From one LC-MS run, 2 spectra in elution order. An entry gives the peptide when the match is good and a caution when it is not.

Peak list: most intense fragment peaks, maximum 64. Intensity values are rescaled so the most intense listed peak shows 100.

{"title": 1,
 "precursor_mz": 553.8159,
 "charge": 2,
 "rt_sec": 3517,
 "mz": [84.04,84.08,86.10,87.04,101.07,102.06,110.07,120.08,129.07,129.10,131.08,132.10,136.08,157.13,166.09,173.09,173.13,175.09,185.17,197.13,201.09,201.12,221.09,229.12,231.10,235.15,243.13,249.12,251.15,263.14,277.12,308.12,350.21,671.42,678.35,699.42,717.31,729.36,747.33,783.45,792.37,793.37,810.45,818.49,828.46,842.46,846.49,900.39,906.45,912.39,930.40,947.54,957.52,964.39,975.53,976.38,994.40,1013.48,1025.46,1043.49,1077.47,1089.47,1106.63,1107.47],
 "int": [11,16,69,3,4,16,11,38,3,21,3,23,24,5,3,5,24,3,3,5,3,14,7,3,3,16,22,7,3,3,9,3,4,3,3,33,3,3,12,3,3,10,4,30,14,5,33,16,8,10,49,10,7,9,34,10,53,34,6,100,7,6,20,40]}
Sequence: KRLATEFEL
ID confidence: 50%
Peak assignments:
ion	m/z
y1	132.10
b6	699.42
b6^2+	350.21
b7	846.49
b8	975.53
y2-18	243.13
b8-18	957.52
a6	671.42
a7	818.49
a8	947.54
parent	1106.63
imm E-18	84.04
imm K-17	84.08
imm L/I	86.10
imm E	102.06
imm F	120.08

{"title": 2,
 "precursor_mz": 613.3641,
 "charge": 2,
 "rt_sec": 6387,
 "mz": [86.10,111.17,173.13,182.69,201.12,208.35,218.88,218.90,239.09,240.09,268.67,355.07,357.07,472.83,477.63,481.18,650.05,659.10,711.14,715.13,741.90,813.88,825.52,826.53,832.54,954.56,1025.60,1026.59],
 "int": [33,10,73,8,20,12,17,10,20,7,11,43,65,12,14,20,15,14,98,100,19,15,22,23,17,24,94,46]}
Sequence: none found

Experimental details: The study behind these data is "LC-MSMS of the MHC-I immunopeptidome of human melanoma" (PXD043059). This sample is of Homo sapiens origin. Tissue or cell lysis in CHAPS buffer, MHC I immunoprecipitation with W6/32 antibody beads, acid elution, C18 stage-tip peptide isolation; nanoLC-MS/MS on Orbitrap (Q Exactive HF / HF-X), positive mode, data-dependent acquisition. Conditions of this sample: extract: MHC class I immunoprecipitated peptides. Protease: none.